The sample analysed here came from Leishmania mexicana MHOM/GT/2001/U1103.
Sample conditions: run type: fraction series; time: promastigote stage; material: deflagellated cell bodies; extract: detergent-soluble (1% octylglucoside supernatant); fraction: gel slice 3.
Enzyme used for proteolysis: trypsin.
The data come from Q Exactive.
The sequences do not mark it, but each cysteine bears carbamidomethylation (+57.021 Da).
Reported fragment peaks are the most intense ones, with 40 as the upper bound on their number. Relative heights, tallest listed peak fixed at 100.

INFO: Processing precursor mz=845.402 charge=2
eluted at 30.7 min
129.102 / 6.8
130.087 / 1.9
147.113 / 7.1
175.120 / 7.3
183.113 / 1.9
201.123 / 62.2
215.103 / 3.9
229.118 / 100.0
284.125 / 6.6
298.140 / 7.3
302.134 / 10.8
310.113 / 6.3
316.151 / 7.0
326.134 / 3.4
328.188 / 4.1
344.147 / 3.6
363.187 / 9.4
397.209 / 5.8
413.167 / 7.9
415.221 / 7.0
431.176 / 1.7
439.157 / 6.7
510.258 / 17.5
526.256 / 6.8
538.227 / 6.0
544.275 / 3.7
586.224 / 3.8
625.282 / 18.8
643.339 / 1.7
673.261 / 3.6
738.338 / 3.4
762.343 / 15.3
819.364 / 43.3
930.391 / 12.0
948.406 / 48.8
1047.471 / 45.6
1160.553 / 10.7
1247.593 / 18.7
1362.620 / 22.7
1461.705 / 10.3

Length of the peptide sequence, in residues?
Its length is 15 residues.

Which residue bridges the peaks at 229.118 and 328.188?
Here the gap is 99.070, a match for valine (V) with its residue mass of 99.068.

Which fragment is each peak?
129.102 (y1-H2O), 130.087 (y1-NH3), 147.113 (y1), 201.123 (a2), 215.103 (int. VD), 229.118 (b2), 284.125 (int. VDS-H2O), 298.140 (int. DSL-H2O), 302.134 (int. VDS), 310.113 (int. GHD), 316.151 (int. DSL), 326.134 (int. EVD-H2O), 328.188 (b3), 344.147 (int. EVD), 363.187 (y3), 415.221 (int. VDSL), 431.176 (int. EVDS), 439.157 (int. EGHD), 510.258 (y4), 625.282 (y5), 643.339 (b6), 762.343 (y6), 819.364 (y7), 930.391 (y8-H2O), 948.406 (y8), 1047.471 (y9), 1160.553 (y10), 1247.593 (y11), 1362.620 (y12), 1461.705 (y13)

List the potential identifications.
VEVDSLVEGHDFSEK, probability 0.99

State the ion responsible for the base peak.
m/z 229.118 = b2; the first 2 residues (VE), charge 1+.